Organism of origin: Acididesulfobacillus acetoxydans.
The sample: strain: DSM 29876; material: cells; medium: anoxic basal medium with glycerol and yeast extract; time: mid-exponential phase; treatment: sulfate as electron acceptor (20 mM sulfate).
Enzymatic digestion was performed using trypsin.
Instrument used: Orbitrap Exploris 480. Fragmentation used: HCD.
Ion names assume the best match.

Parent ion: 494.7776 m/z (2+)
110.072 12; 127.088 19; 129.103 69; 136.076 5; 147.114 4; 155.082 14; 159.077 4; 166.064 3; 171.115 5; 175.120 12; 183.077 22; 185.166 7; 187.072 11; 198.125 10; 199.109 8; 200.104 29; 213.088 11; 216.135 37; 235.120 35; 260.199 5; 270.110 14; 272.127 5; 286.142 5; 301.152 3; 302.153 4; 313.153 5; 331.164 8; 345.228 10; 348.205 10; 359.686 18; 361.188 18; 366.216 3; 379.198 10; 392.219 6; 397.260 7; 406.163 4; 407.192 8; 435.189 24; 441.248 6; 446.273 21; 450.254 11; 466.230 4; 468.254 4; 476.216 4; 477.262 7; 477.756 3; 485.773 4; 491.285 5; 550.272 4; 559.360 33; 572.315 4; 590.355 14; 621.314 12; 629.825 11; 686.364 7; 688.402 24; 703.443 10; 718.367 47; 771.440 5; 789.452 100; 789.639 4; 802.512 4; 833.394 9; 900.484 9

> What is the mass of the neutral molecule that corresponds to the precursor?
Mass (neutral) 987.541 Da, computed as (m/z − 1.00728) × 2.

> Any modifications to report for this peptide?
No modification to report.

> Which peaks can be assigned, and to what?
| m/z | ion |
|---|---|
| 789.452 | y7 |
| 559.360 | y5 |
| 200.104 | b2 |
| 688.402 | y6 |
| 183.077 | b2-NH3 |
| 446.273 | y4 |
| 175.120 | y1 |
| 450.254 | y8-H2O 2+ |
| 345.228 | y3 |
| 900.484 | y8-NH3 |
| 771.440 | y7-H2O |
| 485.773 | parent-H2O 2+ |
| 301.152 | b3 |

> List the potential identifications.
AQTELTGLR 0.99
Probable second peptide in the scan: GEVIVVTSGK/2 at m/z 494.79, with y1 147.114, b2 187.072, b3 286.142, y4 392.219, y5 491.285, y6 590.355, y7 703.443, y8 802.512